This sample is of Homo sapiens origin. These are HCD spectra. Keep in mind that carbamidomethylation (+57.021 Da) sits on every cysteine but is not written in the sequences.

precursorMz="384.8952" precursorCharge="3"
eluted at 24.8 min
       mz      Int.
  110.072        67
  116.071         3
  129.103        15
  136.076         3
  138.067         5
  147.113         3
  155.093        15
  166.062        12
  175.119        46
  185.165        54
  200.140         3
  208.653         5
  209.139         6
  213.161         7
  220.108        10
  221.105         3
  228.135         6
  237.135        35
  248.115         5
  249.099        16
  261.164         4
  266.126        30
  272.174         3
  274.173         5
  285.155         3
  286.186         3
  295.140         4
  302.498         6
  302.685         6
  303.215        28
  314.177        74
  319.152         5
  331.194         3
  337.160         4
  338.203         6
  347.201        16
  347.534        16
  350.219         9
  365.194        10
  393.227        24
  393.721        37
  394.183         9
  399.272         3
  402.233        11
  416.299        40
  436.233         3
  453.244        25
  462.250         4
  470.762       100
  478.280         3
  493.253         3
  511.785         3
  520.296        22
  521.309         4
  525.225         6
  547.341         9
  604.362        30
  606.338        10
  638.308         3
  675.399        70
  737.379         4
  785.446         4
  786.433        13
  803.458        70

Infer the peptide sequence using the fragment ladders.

Neutral precursor mass: 1151.664 Da, from m/z 384.8952 at charge 3+.

y-ion ladder, read starting at the C-terminus, from H2O plus a proton (19.018):
y1 175.119: +156.101 = R
y2 303.215: +128.096 = K
y3 416.299: +113.084 = L/I
y4 547.341: +131.042 = M
y5 604.362: +57.021 = G
y6 675.399: +71.037 = A
y7 803.458: +128.059 = Q
From the last y ion to the intact peptide (MH+): 349.21 = a gap of unknown composition

With a proton (1.007) as the starting point, the b ladder from the N-terminus reads:
b2 213.161: +212.154 = possibly L/I + V
b3 350.219: +137.058 = H
b4 478.280: +128.061 = Q
b(n) 606.338: +128.058 = possibly Q, or A + G
b(n) 737.379: +131.041 = M
Between the last b ion and the whole peptide (MH+ - H2O): 397.28 = a gap of unknown composition

From these steps alone: [212.154 Da]HQAGMLKR. L stands for leucine or isoleucine, which have the same mass.

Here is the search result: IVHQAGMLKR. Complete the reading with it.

IV weighs 212.152, for the gap of 212.154.
The whole peptide comes to 1151.660 Da, against 1151.664 measured.

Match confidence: very high, 99%
Peak annotations:
110.072,H immonium
175.119,y_1
185.165,a_2
200.140,y_3-17^2+
208.653,y_3^2+
209.139,internal VH-28
213.161,b_2
237.135,internal VH
266.126,internal HQ
274.173,y_4^2+
286.186,y_2-17
302.685,y_5^2+
303.215,y_2
314.177,y_8^3+
337.160,internal HQA
338.203,y_6^2+
347.201,y_9^3+
347.534,y_9^3+ isotope
350.219,b_3
365.194,internal VHQ
393.721,y_7-17^2+
394.183,internal HQAG
399.272,y_3-17
402.233,y_7^2+
416.299,y_3
436.233,internal VHQA
462.250,y_8-17^2+
470.762,y_8^2+
478.280,b_4
511.785,y_9-17^2+
520.296,y_9^2+
547.341,y_4
604.362,y_5
606.338,b_6
675.399,y_6
737.379,b_7
786.433,y_7-17
803.458,y_7